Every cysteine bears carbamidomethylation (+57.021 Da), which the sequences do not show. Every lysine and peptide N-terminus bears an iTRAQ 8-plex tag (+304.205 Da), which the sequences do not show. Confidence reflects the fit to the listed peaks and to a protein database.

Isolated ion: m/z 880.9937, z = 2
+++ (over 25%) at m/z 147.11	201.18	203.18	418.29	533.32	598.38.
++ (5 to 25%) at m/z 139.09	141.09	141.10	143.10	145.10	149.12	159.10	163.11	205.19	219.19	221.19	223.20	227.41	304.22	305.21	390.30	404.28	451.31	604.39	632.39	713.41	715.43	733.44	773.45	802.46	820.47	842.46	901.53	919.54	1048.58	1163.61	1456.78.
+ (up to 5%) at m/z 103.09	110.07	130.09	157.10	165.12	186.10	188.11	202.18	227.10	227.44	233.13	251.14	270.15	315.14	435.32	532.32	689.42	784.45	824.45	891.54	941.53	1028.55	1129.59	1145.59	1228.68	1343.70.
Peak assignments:
451.31,y1
598.38,y2
713.41,y3
842.46,y4
941.53,y5
1028.55,y6
1129.59,y7
1228.68,y8
1343.70,y9
418.29,b1
533.32,b2
632.39,b3
733.44,b4
820.47,b5
919.54,b6
1048.58,b7
1163.61,b8
824.45,y4-H2O
715.43,b4-H2O
802.46,b5-H2O
901.53,b6-H2O
1145.59,b8-H2O
390.30,a1
604.39,a3
891.54,a6
Peptide: LDVTSVEDFK
Confidence: 0.99
Mods: only the fixed ones; Formula: C65[13C]14H129N17[15N]2O25; Calculated monoisotopic mass: 1759.9817 Da; Intensity explained: 48%; Cleavages seen: 9 of 9; Taxon: Capra hircus; Order taken from the database: none

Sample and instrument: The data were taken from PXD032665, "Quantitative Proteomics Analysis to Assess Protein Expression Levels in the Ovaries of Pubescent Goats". The sample comes from Capra hircus. The sample: strain: Anhui white goat; material: ovary; itraq mix: prepubertal and pubertal ovaries. Digestion enzyme: trypsin. Acquisition instrument: Q Exactive HF.